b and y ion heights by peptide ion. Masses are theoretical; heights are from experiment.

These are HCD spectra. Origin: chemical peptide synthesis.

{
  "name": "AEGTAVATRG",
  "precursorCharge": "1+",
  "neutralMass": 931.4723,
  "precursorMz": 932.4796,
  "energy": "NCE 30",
  "msms": [[333.188,7,"y3"],[359.156,8,"b4"],[404.225,11,"y4"],[430.193,18,"b5"],[529.262,19,"b6"],[574.331,9,"y6"],[600.299,11,"b7"],[732.400,100,"y8"],[857.448,31,"b9"]]
}

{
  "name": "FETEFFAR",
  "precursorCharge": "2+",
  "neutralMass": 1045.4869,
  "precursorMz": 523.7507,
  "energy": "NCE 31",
  "msms": [[175.119,7,"y1"],[246.156,6,"y2"],[277.118,40,"b2"],[378.166,6,"b3"],[385.695,1,"y6++"],[393.224,13,"y3"],[507.209,1,"b4"],[540.293,32,"y4"],[669.336,20,"y5"],[770.383,100,"y6"],[899.426,16,"y7"]]
}

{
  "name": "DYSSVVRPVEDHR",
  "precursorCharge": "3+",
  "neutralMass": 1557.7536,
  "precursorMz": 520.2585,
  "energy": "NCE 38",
  "msms": [[175.119,23,"y1"],[279.098,10,"b2"],[312.178,100,"y2"],[366.130,1,"b3"],[376.688,1,"y6++"],[427.205,2,"y3"],[454.738,2,"y7++"],[504.273,7,"y8++"],[553.807,5,"y9++"],[556.247,1,"y4"],[597.323,12,"y10++"],[640.839,31,"y11++"],[752.369,11,"y6"]]
}

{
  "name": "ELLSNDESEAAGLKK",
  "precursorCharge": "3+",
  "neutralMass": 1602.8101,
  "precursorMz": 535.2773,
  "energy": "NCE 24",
  "msms": [[243.134,5,"b2"],[445.313,1,"y4"],[466.756,1,"y9++"],[516.350,1,"y5"],[524.269,8,"y10++"],[581.291,22,"y11++"],[587.388,2,"y6"],[624.807,100,"y12++"],[681.349,42,"y13++"],[737.891,1,"y14++"],[803.462,2,"y8"]]
}

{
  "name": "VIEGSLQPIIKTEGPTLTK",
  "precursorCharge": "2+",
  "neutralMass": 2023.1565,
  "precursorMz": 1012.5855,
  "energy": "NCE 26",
  "msms": [[213.160,6,"b2"],[248.160,8,"y2"],[361.245,2,"y3"],[486.256,12,"b5"],[559.345,2,"y5"],[599.340,11,"b6"],[616.366,24,"y6"],[649.390,5,"y12++"],[704.906,7,"b13++"],[713.419,5,"y13++"],[727.398,38,"b7"],[745.409,4,"y7"],[769.961,2,"y14++"],[813.477,2,"y15++"],[841.988,24,"y16++"],[846.457,11,"y8"],[906.509,28,"y17++"],[937.535,6,"b9"],[939.533,4,"b18++"],[963.051,4,"y18++"],[974.552,19,"y9"],[1050.619,11,"b10"],[1087.636,8,"y10"],[1178.714,2,"b11"],[1279.762,6,"b12"],[1297.773,100,"y12"],[1408.805,13,"b13"],[1425.831,14,"y13"],[1538.915,5,"y14"]]
}

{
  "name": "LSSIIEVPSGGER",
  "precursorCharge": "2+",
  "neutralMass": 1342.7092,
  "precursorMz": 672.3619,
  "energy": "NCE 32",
  "msms": [[175.119,5,"y1"],[201.123,8,"b2"],[288.155,9,"b3"],[301.648,1,"y6++"],[401.239,11,"b4"],[418.204,2,"y4"],[505.237,3,"y5"],[514.324,2,"b5"],[602.289,100,"y6"],[643.366,2,"b6"],[701.358,37,"y7"],[830.400,59,"y8"],[943.484,57,"y9"],[1056.568,5,"y10"],[1143.600,6,"y11"],[1230.632,3,"y12"]]
}

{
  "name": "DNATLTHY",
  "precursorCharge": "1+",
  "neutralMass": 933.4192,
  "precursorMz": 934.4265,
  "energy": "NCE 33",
  "msms": [[230.077,18,"b2"],[301.114,19,"b3"],[319.140,100,"y2"],[402.162,26,"b4"],[420.188,51,"y3"],[515.246,7,"b5"],[533.272,12,"y4"],[616.294,12,"b6"],[634.320,10,"y5"],[705.357,4,"y6"],[753.353,12,"b7"],[819.400,7,"y7"]]
}